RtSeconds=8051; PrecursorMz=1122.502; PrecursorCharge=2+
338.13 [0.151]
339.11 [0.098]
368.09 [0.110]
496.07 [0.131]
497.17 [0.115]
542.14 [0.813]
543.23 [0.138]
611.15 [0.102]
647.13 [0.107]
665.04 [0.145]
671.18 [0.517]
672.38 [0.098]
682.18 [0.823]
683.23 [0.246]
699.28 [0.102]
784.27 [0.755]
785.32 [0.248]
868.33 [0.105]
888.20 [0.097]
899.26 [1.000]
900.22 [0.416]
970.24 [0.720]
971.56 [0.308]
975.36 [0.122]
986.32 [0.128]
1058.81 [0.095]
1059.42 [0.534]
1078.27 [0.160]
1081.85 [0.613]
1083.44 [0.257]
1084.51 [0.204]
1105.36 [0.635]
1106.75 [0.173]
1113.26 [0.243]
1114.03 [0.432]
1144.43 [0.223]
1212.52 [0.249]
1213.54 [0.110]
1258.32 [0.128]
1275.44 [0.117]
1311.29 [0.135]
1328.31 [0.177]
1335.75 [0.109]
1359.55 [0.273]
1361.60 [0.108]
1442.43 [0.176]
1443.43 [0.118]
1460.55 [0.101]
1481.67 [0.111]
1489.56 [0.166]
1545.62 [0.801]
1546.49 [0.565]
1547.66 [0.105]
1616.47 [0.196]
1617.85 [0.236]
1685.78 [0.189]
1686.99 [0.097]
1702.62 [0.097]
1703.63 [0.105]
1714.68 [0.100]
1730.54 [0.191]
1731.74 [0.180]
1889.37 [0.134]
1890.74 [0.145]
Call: QQQENAGEM(+15.99)ELADLEGFYR
Chance of being right: 99%
PTMs: oxidation on M9 | Molecular formula: C94H142N26O36S | Theoretical neutral mass: 2242.9801 Da | Backbone bonds with an ion: 12 of 18 | From protein: Arginine--tRNA ligase (argS, Q8XCH2) | Protein's organism: Escherichia coli | Measured neutral mass: 2242.989 Da
Fragment assignments:
| m/z | ion |
|---|---|
| 338.13 | y2 |
| 368.09 | b3-NH3 |
| 496.07 | b4-H2O |
| 542.14 | y4 |
| 543.23 | y4 13C |
| 611.15 | b5-NH3 |
| 671.18 | y5 |
| 682.18 | b6-NH3 |
| 683.23 | b6-NH3 13C |
| 699.28 | b6 |
| 784.27 | y6 |
| 785.32 | y6 13C |
| 868.33 | b8-NH3 |
| 899.26 | y7 |
| 900.22 | y7 13C |
| 970.24 | y8 |
| 1083.44 | y9 |
| 1084.51 | y9 13C |
| 1113.26 | precursor-H2O 2+ |
| 1144.43 | b10-NH3 |
| 1212.52 | y10 |
| 1213.54 | y10 13C |
| 1328.31 | b12-NH3 |
| 1359.55 | y11 |
| 1442.43 | b13-H2O |
| 1460.55 | b13 |
| 1545.62 | y13 |
| 1546.49 | y13 13C |
| 1616.47 | y14 |
| 1702.62 | b15 |
| 1703.63 | b15 13C |
| 1730.54 | y15 |
| 1731.74 | y15 13C |

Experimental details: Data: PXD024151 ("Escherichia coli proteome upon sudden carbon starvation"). Organism: Escherichia coli. The peptides result from digestion with trypsin. Which instrument and fragmentation? LTQ Orbitrap Elite and CID. The fragment scans are low resolution (about ±0.5 m/z).